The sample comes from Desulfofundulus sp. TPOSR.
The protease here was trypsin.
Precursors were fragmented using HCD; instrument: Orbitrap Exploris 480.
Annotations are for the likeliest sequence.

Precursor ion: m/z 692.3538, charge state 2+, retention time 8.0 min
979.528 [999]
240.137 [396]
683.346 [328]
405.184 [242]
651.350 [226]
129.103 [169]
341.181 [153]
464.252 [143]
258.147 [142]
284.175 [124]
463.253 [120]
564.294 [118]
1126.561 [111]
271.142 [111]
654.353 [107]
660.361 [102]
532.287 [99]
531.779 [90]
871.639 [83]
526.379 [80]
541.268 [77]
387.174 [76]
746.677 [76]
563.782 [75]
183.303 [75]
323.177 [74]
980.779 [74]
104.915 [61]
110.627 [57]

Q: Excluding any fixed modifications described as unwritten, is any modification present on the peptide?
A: Yes. What should be reported: oxidation on M3.

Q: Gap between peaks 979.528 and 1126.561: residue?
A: Gap: 147.033 | Match: methionine (M) with oxidation | Residue mass: 147.035

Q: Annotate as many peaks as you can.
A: 284.175 y2+; 541.268 y4+; 654.353 y5+; 979.528 y8+; 1126.561 y9+; 563.782 y9++; 258.147 b2+; 405.184 b3+; 129.103 y1-H2O+; 240.137 b2-H2O+; 341.181 b3-CH4SO+; 387.174 b3-H2O+; 683.346 precursor-H2O++

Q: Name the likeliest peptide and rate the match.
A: {"EKM[Oxidation]PEVIQEHK": "very strong, 99%"}

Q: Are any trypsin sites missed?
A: Missed sites: 1, after K2.

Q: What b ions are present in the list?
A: b2 and b3.

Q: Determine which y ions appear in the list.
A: y2, y4, y5, y8 and y9.